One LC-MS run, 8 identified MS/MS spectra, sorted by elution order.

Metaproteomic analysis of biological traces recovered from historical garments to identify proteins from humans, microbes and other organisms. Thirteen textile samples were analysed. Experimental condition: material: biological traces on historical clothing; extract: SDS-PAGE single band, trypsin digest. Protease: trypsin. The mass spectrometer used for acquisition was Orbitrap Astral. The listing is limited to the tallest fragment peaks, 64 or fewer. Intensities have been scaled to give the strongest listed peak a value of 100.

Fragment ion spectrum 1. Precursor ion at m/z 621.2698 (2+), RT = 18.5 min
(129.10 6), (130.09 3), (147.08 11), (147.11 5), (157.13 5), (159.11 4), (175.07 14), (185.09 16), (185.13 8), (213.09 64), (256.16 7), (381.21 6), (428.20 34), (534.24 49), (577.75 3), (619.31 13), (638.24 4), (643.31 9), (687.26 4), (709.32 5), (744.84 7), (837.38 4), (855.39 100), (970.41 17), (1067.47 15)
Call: SSPDPDFDYAK (0.99)
Calculated mass: 1240.5248 Da
Precursor mass error: +0.2 ppm
Explained intensity: 88%
Interpreted peaks:
(129.10 6) <y1-H2O>, (130.09 3) <y1-NH3>, (147.08 11) <a2>, (147.11 5) <y1>, (157.13 5) <unknown>, (159.11 4) <unknown>, (175.07 14) <b2>, (185.09 16) <int SP>, (185.13 8) <unknown>, (213.09 64) <int PD>, (256.16 7) <unknown>, (381.21 6) <y3>, (428.20 34) <y7^2+>, (534.24 49) <y9^2+>, (577.75 3) <y10^2+>, (619.31 13) <unknown>, (638.24 4) <int PDFDY>, (643.31 9) <y5>, (687.26 4) <int PDPDFD>, (709.32 5) <unknown>, (744.84 7) <unknown>, (837.38 4) <y7-H2O>, (855.39 100) <y7>, (970.41 17) <y8>, (1067.47 15) <y9>

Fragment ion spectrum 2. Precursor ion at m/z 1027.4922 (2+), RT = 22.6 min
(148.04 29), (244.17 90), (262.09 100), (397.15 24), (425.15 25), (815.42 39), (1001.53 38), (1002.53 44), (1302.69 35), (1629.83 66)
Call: GGM(+15.99)YPETSTISVSGNDVVPK (0.90)
Calculated mass: 2052.9674 Da
Precursor mass error: +1.2 ppm
Explained intensity: 94%
Interpreted peaks:
(148.04 29) <unknown>, (244.17 90) <y2>, (262.09 100) <b3>, (397.15 24) <a4>, (425.15 25) <b4>, (815.42 39) <y8>, (1001.53 38) <y10>, (1002.53 44) <y10 isotope>, (1302.69 35) <y13>, (1629.83 66) <y16>

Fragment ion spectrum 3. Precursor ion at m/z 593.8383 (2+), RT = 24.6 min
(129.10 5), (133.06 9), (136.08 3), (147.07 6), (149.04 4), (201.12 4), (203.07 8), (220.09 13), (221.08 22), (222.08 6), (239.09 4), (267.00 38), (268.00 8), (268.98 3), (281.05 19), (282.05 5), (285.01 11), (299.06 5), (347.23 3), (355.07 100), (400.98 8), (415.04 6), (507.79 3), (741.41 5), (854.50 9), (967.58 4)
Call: KIAEVEALISN (0.90)
Calculated mass: 1185.6605 Da
Precursor mass error: +1.3 ppm
Explained intensity: 15%
Interpreted peaks:
(129.10 5) <unknown>, (133.06 9) <y1>, (136.08 3) <unknown>, (147.07 6) <unknown>, (149.04 4) <unknown>, (201.12 4) <unknown>, (203.07 8) <y2-NH3>, (220.09 13) <y2>, (221.08 22) <unknown>, (222.08 6) <unknown>, (239.09 4) <unknown>, (267.00 38) <unknown>, (268.00 8) <unknown>, (268.98 3) <unknown>, (281.05 19) <unknown>, (282.05 5) <unknown>, (285.01 11) <unknown>, (299.06 5) <unknown>, (347.23 3) <unknown>, (355.07 100) <unknown>, (400.98 8) <unknown>, (415.04 6) <unknown>, (507.79 3) <unknown>, (741.41 5) <b7>, (854.50 9) <b8>, (967.58 4) <b9>

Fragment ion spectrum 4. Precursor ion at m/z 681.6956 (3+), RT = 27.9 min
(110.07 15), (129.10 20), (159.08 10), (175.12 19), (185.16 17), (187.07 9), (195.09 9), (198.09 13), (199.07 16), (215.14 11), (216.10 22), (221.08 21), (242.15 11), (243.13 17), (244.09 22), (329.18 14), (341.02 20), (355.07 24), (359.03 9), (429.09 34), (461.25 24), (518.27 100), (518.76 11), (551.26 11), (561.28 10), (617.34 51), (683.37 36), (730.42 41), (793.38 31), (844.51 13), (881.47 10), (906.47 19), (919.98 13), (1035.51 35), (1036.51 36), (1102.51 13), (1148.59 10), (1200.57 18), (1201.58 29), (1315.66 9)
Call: DAGIDASKIDDVILVGGQTR (0.90)
Calculated mass: 2042.0644 Da
Precursor mass error: +0.3 ppm
Explained intensity: 40%
Interpreted peaks:
(110.07 15) <unknown>, (129.10 20) <unknown>, (159.08 10) <a2>, (175.12 19) <y1>, (185.16 17) <unknown>, (187.07 9) <b2>, (195.09 9) <unknown>, (198.09 13) <unknown>, (199.07 16) <unknown>, (215.14 11) <unknown>, (216.10 22) <a3>, (221.08 21) <unknown>, (242.15 11) <int AGI>, (243.13 17) <unknown>, (244.09 22) <b3>, (329.18 14) <unknown>, (341.02 20) <unknown>, (355.07 24) <unknown>, (359.03 9) <unknown>, (429.09 34) <unknown>, (461.25 24) <y4>, (518.27 100) <y5>, (518.76 11) <unknown>, (551.26 11) <b11^2+>, (561.28 10) <unknown>, (617.34 51) <y6>, (683.37 36) <unknown>, (730.42 41) <y7>, (793.38 31) <unknown>, (844.51 13) <unknown>, (881.47 10) <unknown>, (906.47 19) <unknown>, (919.98 13) <unknown>, (1035.51 35) <unknown>, (1036.51 36) <unknown>, (1102.51 13) <unknown>, (1148.59 10) <unknown>, (1200.57 18) <b12>, (1201.58 29) <unknown>, (1315.66 9) <unknown>

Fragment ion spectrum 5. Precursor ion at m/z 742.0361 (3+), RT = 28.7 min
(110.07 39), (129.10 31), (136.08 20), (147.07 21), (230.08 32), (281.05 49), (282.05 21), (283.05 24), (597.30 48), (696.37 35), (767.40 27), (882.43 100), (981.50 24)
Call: DNPIKGLTM(+15.99)EQVDAVFSSTR (0.90)
Calculated mass: 2223.0841 Da
Precursor mass error: +1.0 ppm
Explained intensity: 56%
Interpreted peaks:
(110.07 39) <unknown>, (129.10 31) <unknown>, (136.08 20) <unknown>, (147.07 21) <unknown>, (230.08 32) <b2>, (281.05 49) <unknown>, (282.05 21) <unknown>, (283.05 24) <unknown>, (597.30 48) <y5>, (696.37 35) <y6>, (767.40 27) <y7>, (882.43 100) <y8>, (981.50 24) <y9>

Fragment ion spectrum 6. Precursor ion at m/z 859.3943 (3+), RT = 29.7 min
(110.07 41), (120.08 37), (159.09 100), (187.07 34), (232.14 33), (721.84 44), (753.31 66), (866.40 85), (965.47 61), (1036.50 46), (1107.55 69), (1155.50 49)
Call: RDFYIDEDTWQAAVIDQYDGR (0.90)
Calculated mass: 2575.1615 Da
Precursor mass error: -0.2 ppm
Explained intensity: 82%
Interpreted peaks:
(110.07 41) <unknown>, (120.08 37) <Imm-F>, (159.09 100) <Imm-W>, (187.07 34) <unknown>, (232.14 33) <y2>, (721.84 44) <unknown>, (753.31 66) <y6>, (866.40 85) <y7>, (965.47 61) <y8>, (1036.50 46) <y9>, (1107.55 69) <y10>, (1155.50 49) <b9>

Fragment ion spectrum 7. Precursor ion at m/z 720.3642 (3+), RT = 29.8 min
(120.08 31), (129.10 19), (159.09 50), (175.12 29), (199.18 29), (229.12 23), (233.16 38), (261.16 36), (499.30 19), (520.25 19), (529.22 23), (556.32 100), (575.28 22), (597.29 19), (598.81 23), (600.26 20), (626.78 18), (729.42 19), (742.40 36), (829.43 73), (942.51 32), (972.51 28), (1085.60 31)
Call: FIVEEPSTQDAISWGPINR (0.90)
Calculated mass: 2158.0695 Da
Precursor mass error: +0.6 ppm
Explained intensity: 69%
Interpreted peaks:
(120.08 31) <Imm-F>, (129.10 19) <unknown>, (159.09 50) <Imm-W>, (175.12 29) <y1>, (199.18 29) <unknown>, (229.12 23) <int VE>, (233.16 38) <a2>, (261.16 36) <b2>, (499.30 19) <y4>, (520.25 19) <unknown>, (529.22 23) <int PSTQD>, (556.32 100) <y5>, (575.28 22) <unknown>, (597.29 19) <unknown>, (598.81 23) <unknown>, (600.26 20) <int PSTQDA>, (626.78 18) <unknown>, (729.42 19) <unknown>, (742.40 36) <y6>, (829.43 73) <y7>, (942.51 32) <y8>, (972.51 28) <unknown>, (1085.60 31) <unknown>

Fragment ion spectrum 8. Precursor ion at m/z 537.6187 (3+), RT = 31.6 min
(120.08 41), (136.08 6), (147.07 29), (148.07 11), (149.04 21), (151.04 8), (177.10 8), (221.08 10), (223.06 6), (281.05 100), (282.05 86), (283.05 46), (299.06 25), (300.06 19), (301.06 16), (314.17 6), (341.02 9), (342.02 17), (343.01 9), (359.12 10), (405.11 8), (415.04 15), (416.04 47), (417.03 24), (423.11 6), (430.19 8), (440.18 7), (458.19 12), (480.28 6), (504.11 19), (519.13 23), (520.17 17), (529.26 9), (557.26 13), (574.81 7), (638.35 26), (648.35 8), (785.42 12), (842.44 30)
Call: AGDDVVLVGFGTFSVK (0.90)
Calculated mass: 1609.8352 Da
Precursor mass error: -0.6 ppm
Explained intensity: 23%
Interpreted peaks:
(120.08 41) <Imm-F>, (136.08 6) <unknown>, (147.07 29) <unknown>, (148.07 11) <unknown>, (149.04 21) <unknown>, (151.04 8) <unknown>, (177.10 8) <unknown>, (221.08 10) <unknown>, (223.06 6) <unknown>, (281.05 100) <unknown>, (282.05 86) <unknown>, (283.05 46) <unknown>, (299.06 25) <unknown>, (300.06 19) <unknown>, (301.06 16) <unknown>, (314.17 6) <int DVV>, (341.02 9) <unknown>, (342.02 17) <unknown>, (343.01 9) <unknown>, (359.12 10) <b4>, (405.11 8) <unknown>, (415.04 15) <unknown>, (416.04 47) <unknown>, (417.03 24) <unknown>, (423.11 6) <unknown>, (430.19 8) <a5>, (440.18 7) <b5-H2O>, (458.19 12) <b5>, (480.28 6) <y4>, (504.11 19) <unknown>, (519.13 23) <unknown>, (520.17 17) <unknown>, (529.26 9) <a6>, (557.26 13) <b6>, (574.81 7) <unknown>, (638.35 26) <y6>, (648.35 8) <unknown>, (785.42 12) <y7>, (842.44 30) <y8>